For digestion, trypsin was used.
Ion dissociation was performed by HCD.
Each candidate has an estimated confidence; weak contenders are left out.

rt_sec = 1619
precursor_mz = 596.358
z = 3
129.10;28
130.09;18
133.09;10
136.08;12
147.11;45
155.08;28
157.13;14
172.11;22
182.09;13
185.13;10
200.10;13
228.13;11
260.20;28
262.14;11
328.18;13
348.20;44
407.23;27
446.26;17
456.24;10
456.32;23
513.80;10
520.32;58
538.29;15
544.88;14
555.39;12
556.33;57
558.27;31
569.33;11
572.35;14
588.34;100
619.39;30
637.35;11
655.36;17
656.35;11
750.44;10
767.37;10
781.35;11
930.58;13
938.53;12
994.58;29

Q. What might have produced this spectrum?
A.
1. INLDLILELLVYLDK (99%)

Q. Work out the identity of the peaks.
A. 129.10 (y1-H2O); 130.09 (y1-NH3); 136.08 (Y immonium); 147.11 (y1); 228.13 (b2); 262.14 (y2); 456.24 (b4); 538.29 (y4); 569.33 (b5); 637.35 (y5); 750.44 (y6)